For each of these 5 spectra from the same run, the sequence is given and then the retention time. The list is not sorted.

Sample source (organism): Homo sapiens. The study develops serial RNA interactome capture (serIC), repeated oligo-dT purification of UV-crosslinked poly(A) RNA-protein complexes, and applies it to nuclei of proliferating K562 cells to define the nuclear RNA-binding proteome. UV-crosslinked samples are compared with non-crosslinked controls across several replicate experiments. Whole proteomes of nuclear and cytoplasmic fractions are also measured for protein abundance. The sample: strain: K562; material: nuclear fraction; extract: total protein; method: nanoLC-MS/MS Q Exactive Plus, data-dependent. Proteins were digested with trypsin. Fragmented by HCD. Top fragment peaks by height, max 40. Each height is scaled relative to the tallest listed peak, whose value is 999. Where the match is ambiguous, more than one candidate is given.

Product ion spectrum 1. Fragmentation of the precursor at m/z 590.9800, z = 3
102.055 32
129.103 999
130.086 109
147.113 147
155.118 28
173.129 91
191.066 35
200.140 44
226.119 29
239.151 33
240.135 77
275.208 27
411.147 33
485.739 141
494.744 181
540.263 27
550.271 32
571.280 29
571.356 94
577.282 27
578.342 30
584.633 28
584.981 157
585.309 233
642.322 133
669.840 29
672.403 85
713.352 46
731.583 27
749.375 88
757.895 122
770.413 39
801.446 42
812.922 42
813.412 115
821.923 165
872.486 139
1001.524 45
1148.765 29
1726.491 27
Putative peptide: KQNEAAKEAETPQAKK
How sure: 0.90
Other possibilities: none
Assignments: 102.055 = immonium E, 129.103 = y1-H2O, 130.086 = y1-NH3, 147.113 = y1, 200.140 = internal AK, 226.119 = internal PQ, 239.151 = b2-H2O, 240.135 = b2-NH3, 275.208 = y2, 550.271 = b10^2, 571.280 = b5, 571.356 = y5, 584.981 = parent-H2O^3, 585.309 = parent-NH3^3, 642.322 = b6, 672.403 = y6, 713.352 = b13^2, 749.375 = y14-NH3^2, 757.895 = y14^2, 770.413 = b7, 801.446 = y7, 812.922 = b15^2, 813.412 = y15-NH3^2, 821.923 = y15^2, 872.486 = y8, 1001.524 = y9
Eluted at 17.9 min

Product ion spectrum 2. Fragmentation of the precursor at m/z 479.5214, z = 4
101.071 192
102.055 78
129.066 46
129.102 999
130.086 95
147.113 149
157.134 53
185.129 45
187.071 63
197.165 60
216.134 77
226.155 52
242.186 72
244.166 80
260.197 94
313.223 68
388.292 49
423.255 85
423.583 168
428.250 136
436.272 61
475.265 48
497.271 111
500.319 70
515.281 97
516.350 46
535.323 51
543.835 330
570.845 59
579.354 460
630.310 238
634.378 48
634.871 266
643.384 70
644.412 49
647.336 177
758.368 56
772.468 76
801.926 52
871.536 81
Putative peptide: KLADSDQASKVQQQKLK
How sure: 0.99
Other possibilities: none
Assignments: 101.071 = immonium Q, 129.102 = y1-H2O, 130.086 = y1-NH3, 147.113 = y1, 157.134 = internal LA-CO, 185.129 = internal LA, 187.071 = internal AD, 216.134 = internal SK, 242.186 = b2, 260.197 = y2, 313.223 = b3, 388.292 = y3, 428.250 = b4, 436.272 = y7^2, 475.265 = parent-NH3^4, 497.271 = b5-H2O, 500.319 = y8^2, 515.281 = b5, 516.350 = y4, 535.323 = y9-NH3^2, 543.835 = y9^2, 570.845 = y10-NH3^2, 579.354 = y10^2, 630.310 = b6, 634.378 = y11-H2O^2, 634.871 = y11-NH3^2, 643.384 = y11^2, 644.412 = y5, 758.368 = b7, 772.468 = y6, 801.926 = y14^2, 871.536 = y7
Eluted at 19.4 min

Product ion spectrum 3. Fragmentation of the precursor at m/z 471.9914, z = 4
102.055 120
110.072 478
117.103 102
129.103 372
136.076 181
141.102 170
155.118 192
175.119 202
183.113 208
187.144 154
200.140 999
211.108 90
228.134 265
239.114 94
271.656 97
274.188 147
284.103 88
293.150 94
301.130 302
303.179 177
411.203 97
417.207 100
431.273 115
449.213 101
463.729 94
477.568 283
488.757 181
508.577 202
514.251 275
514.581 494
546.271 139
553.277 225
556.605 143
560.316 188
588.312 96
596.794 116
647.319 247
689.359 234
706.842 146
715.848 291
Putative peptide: NIVQHTTDSSLEEKQR
How sure: 0.99
Other possibilities: none
Assignments: 102.055 = immonium E, 110.072 = immonium H, 175.119 = y1, 200.140 = a2, 211.108 = b2-NH3, 228.134 = b2, 239.114 = internal HT, 271.656 = y4-H2O^2, 303.179 = y2, 431.273 = y3, 477.568 = y12^3, 488.757 = y8^2, 546.271 = y9^2, 553.277 = y14^3, 560.316 = y4, 596.794 = y10^2, 647.319 = y11^2, 689.359 = y5, 706.842 = y12-H2O^2, 715.848 = y12^2
Eluted at 21.8 min

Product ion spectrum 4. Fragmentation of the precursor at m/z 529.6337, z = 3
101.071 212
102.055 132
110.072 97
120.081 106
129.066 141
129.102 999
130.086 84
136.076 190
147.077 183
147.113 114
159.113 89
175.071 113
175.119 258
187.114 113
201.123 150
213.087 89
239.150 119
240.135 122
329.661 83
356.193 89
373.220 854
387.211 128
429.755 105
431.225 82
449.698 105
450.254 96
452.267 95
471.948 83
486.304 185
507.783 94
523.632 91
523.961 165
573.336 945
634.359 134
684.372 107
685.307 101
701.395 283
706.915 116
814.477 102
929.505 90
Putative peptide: SSKQKVDLQSLPTR
How sure: 0.99
Other possibilities: none
Assignments: 101.071 = immonium Q, 147.077 = a2, 175.071 = b2, 175.119 = y1, 187.114 = y3^2, 201.123 = internal SL, 356.193 = y3-NH3, 373.220 = y3, 387.211 = b7^2, 431.225 = b4, 486.304 = y4, 507.783 = b9^2, 523.632 = parent-H2O^3, 523.961 = parent-NH3^3, 573.336 = y5, 634.359 = y11-NH3^2, 684.372 = y6-NH3, 701.395 = y6, 706.915 = y12^2, 814.477 = y7, 929.505 = y8
Eluted at 33.7 min

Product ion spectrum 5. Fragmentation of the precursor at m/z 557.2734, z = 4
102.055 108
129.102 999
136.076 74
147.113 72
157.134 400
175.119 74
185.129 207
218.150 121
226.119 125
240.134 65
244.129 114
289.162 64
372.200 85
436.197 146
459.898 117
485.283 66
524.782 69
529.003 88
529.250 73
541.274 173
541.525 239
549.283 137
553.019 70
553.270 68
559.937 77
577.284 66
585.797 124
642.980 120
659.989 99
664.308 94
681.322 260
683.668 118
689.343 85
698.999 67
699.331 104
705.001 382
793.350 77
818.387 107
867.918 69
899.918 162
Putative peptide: LADKYEEAKEKQEDIM[+15.9949]NR
How sure: 0.99
Other possibilities: none
Assignments: 102.055 = immonium E, 136.076 = immonium Y, 157.134 = a2, 175.119 = y1, 185.129 = b2, 244.129 = internal DK, 289.162 = y2, 372.200 = y3-CH4SO, 436.197 = y3, 459.898 = y11^3, 485.283 = y4-CH4SO, 529.003 = y17^4, 529.250 = y17^4 iso1, 541.274 = parent-CH4SO^4, 541.525 = parent-CH4SO^4 iso1, 549.283 = y4, 553.019 = parent-NH3^4, 553.270 = parent-NH3^4 iso1, 559.937 = b14^3, 642.980 = y15^3, 664.308 = y5, 681.322 = y16^3, 689.343 = y11^2, 705.001 = y17^3, 793.350 = y6, 818.387 = y13^2, 867.918 = y14-CH4SO^2, 899.918 = y14^2
Eluted at 20.1 min